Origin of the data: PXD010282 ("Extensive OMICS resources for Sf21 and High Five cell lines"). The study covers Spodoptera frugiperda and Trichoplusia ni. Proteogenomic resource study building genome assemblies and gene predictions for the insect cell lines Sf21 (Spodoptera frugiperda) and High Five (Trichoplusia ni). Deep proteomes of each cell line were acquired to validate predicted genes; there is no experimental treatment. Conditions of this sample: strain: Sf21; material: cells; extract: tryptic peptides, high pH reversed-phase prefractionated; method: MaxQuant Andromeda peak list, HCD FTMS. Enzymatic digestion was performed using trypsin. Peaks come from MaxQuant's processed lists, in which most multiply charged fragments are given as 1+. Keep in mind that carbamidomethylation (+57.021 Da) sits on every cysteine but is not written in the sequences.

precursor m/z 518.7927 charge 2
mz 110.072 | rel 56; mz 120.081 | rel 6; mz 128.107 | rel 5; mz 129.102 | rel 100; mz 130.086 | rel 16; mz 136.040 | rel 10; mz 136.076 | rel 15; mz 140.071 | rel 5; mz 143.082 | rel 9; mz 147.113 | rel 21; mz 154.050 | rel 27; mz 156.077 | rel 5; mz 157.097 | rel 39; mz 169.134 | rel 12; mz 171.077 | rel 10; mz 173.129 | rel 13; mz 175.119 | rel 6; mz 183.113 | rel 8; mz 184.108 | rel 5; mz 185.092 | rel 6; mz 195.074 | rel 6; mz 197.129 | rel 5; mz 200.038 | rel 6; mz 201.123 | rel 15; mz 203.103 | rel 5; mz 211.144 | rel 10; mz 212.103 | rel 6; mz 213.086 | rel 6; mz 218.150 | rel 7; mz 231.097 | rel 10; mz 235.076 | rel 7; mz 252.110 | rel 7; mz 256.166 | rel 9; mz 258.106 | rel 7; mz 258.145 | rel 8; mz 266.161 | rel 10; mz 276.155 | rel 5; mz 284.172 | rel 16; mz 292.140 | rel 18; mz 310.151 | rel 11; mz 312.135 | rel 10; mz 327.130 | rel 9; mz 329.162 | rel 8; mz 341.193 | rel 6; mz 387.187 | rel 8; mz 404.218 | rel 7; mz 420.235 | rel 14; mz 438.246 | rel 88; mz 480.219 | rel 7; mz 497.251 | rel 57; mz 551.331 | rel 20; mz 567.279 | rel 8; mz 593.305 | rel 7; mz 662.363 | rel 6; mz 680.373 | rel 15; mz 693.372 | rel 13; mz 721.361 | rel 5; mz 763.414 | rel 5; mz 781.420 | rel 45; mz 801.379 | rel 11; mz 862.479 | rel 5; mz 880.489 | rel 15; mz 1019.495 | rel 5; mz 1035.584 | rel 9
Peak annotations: Imm-H at 110.07; a(2) at 129.10; y(1)-17 at 130.09; y(1) at 147.11; b(2) at 157.10; int VT-28 at 173.13; int VT-18 at 183.11; int VT at 201.12; int TE-28 at 203.10; int LP at 211.14; int TE-18 at 213.09; int TE at 231.10; b(3) at 256.17; y(2)-18 at 266.16; y(2) at 284.17; int PGH at 292.14; y(3) at 341.19; y(4)-18 at 420.24; y(4) at 438.25; y(5) at 551.33; y(6)-18 at 662.36; y(6) at 680.37; y(7)-18 at 763.41; y(7) at 781.42; y(8)-18 at 862.48; y(8) at 880.49
Proposed peptides:
* GVVTELPGHK, confident, 99%
Modifications: none; Molecular formula: C46H77N13O14; Calculated monoisotopic mass: 1035.5713 Da; Precursor mass error: -0.4 ppm; Intensity explained: 61%; Cleavages seen: 8 of 9; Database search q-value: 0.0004